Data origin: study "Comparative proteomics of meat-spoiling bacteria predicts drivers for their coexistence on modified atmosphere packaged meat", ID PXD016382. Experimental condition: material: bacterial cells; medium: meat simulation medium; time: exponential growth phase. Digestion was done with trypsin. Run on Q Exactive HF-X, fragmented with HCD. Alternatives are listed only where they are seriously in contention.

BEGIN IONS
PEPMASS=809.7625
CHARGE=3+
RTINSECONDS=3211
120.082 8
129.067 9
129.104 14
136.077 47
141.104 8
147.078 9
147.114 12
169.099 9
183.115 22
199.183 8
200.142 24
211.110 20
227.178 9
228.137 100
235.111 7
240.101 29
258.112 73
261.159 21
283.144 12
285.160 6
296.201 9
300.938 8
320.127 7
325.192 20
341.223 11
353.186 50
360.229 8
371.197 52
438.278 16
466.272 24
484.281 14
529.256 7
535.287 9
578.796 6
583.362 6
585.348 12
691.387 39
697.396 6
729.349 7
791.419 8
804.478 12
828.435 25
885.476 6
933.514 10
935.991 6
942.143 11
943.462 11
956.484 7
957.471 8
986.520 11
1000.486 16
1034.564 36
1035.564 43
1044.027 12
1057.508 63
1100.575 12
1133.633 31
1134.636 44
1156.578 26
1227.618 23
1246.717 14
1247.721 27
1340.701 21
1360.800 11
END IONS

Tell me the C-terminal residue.
K = lysine.

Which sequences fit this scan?
LNLDTTNTTILAVGGN(deam)GADFYKK
ID confidence: confident, 98%
Other candidates: -

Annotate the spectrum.
y1+ +K at 147.114, y3+ +YK at 438.278, y4+ +F at 585.348, y7+ +GAD at 828.435, y8+ +N(deam) at 943.462, y9+ +G at 1000.486, y10+ +G at 1057.508, y10++ at 529.256, y11+ +V at 1156.578, y11++ at 578.796, y12+ +A at 1227.618, y13+ +L at 1340.701, y17++ at 885.476, y18++ +T at 935.991, y19++ +T at 986.520, y20++ +D at 1044.027, y21++ +L at 1100.575, b2+ +LN at 228.137, b3+ +L at 341.223, y1-H2O+ at 129.104, b2-NH3+ at 211.110, b9-H2O+ at 956.484, b9-NH3+ at 957.471, a2+ at 200.142, internal GA at 129.067, internal IL-CO at 199.183, internal IL at 227.178, internal AVGG at 285.160, immonium F at 120.082, immonium Y at 136.077

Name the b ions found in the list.
b2 and b3.

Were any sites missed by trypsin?
Yes; the enzyme missed 1, after K22.

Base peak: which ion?
The ion at m/z 228.137 is b2+, corresponding to the first 2 residues (LN), charge 1+.

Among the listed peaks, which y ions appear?
y1, y3, y4, y7, y8, y9, y10, y11, y12, y13, y17, y18, y19, y20 and y21.